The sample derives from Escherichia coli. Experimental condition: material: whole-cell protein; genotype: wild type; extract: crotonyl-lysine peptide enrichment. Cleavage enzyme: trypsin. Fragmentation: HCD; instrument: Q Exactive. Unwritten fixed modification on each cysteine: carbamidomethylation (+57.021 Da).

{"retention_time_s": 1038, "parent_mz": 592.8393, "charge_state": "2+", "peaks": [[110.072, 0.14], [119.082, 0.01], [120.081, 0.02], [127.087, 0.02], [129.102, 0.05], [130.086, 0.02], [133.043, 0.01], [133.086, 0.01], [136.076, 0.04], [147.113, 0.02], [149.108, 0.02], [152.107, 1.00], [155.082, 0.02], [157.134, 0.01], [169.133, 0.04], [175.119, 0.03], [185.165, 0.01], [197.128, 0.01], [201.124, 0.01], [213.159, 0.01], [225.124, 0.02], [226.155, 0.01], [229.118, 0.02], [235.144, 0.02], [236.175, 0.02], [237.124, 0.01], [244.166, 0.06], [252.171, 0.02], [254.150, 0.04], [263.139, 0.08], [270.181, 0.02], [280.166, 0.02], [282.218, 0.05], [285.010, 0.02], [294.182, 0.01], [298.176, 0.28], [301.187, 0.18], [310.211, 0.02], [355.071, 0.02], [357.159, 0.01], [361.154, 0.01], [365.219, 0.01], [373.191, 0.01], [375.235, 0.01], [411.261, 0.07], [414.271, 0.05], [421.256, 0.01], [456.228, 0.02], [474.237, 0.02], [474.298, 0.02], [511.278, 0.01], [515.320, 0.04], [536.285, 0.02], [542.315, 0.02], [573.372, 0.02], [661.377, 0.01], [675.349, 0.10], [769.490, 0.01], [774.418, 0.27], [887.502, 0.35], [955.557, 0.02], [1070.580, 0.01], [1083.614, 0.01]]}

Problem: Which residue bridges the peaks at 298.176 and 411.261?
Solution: Gap of 113.085 observed, consistent with residue mass 113.084 for leucine or isoleucine (L/I).

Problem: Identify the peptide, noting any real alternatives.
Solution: TK[Crotonyl]IVCTIGPK 99%

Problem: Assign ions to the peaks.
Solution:
ion	m/z
int. GP-CO	127.087
y1-H2O+	129.102
y1-NH3+	130.086
Imm-C(cam)	133.043
y1+	147.113
int. GP	155.082
int. IV-CO	185.165
int. IV	213.159
y2-H2O+	226.155
y2+	244.166
a2+	270.181
b2-H2O+	280.166
int. K[Crotonyl]I-CO	282.218
b2+	298.176
y3+	301.187
int. K[Crotonyl]I	310.211
int. VCT	361.154
int. IVC	373.191
b3+	411.261
y4+	414.271
int. IVCT	474.237
b9-NH3++	511.278
y5+	515.320
y9++	542.315
y6+	675.349
y7+	774.418
y8+	887.502
y9+	1083.614

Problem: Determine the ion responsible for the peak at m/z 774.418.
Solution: m/z 774.418 = y7+; the last 7 residues (VCTIGPK), charge 1+.

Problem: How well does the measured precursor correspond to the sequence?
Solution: Since the calculated m/z is 592.8390, the error works out to +0.5 ppm.

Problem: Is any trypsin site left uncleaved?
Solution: None present.

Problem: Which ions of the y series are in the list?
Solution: y1, y2, y3, y4, y5, y6, y7, y8 and y9.